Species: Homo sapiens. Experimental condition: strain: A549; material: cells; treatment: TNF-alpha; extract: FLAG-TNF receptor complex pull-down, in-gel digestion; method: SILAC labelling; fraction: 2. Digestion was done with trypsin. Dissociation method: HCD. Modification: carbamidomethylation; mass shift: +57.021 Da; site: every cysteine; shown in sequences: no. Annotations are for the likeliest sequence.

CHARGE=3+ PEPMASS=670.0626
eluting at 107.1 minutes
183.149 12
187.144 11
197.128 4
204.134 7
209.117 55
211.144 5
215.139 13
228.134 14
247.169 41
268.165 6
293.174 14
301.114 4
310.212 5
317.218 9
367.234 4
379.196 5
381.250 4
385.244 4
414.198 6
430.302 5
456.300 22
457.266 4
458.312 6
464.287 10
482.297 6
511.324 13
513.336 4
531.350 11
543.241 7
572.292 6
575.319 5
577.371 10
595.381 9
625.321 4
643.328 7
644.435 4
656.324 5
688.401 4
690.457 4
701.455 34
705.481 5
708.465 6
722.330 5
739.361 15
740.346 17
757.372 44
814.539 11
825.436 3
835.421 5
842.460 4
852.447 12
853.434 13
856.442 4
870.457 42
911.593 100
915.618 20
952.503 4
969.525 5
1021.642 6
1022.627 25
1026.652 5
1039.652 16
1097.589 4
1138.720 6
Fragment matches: 204.134 y2 +GK | 317.218 y3 +L | 430.302 y4 +I | 531.350 y5 +T | 644.435 y6 +L | 701.455 y7 +G | 814.539 y8 +L | 911.593 y9 +P | 456.300 y9²⁺ | 1039.652 y10 +Q | 1138.720 y11 +V | 215.139 b2 +LT | 457.266 b4 +LE | 572.292 b5 +D | 643.328 b6 +A | 757.372 b7 +N | 870.457 b8 +I | 969.525 b9 +V | 1097.589 b10 +Q | 513.336 y5-H2O | 1021.642 y10-H2O | 1022.627 y10-NH3 | 511.324 y10-H2O²⁺ | 197.128 b2-H2O | 310.212 b3-H2O | 625.321 b6-H2O | 739.361 b7-H2O | 740.346 b7-NH3 | 852.447 b8-H2O | 853.434 b8-NH3 | 952.503 b9-NH3 | 187.144 a2 | 842.460 a8 | 183.149 int PL-CO | 211.144 int PL | 228.134 int NI | 268.165 int PLG | 301.114 int DAN | 381.250 int PLGL | 385.244 int LGLT | 414.198 int DANI | 482.297 int PLGLT | 595.381 int PLGLTI
Leading candidate: LTLEDANIVQPLGLTILGK (99%)
Modified residues: none
Chemical formula: C91H158N22O28
Error: +2.2 ppm
Matched intensity: 71%
Cleavages seen: 15 of 18
Species: Homo sapiens
Neutral mass: 2007.166 Da